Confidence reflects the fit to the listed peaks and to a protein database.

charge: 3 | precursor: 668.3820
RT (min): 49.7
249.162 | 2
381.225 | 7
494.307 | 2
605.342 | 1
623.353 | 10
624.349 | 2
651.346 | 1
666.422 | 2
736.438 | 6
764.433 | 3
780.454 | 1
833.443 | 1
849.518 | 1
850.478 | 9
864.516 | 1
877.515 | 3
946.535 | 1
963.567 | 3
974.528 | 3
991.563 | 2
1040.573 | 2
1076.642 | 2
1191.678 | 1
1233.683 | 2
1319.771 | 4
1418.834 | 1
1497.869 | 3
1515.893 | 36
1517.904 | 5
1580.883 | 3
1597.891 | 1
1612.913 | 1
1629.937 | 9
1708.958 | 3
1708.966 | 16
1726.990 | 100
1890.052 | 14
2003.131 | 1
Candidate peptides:
- IYPNPVKDLLNIELPHK (secure)
Mods: none; Theoretical neutral mass: 2002.1251 Da; Share of listed intensity explained: 89%; Cleavages seen: 14 of 16; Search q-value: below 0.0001; Measured neutral mass: 2002.124 Da
Ions assigned: y15 = 1726.990, y13 = 1515.893, y15-H2O = 1708.966, y16 = 1890.052, y5 = 623.353, y14 = 1629.937, y7 = 850.478, y3 = 381.225, y6 = 736.438, y11 = 1319.771, y8 = 963.567, y13-H2O = 1497.869, a2 = 249.162, y9 = 1076.642, y4 = 494.307, b9 = 1040.573, internal-PVKDLL = 666.422, prec = 2003.131, y14-NH3 = 1612.913, y12 = 1418.834, y10 = 1191.678, internal-PNPVKD = 651.346, y5-H2O = 605.342, y8-NH3 = 946.535

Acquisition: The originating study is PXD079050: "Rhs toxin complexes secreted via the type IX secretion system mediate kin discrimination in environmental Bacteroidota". Sampled organism(s): Chryseobacterium nematophagum. Recorded for this sample: material: culture supernatant (secreted proteins); genotype: wild type; time: overnight culture; extract: TCA precipitation. Protein cleavage by trypsin. Analysis was carried out on timsTOF HT.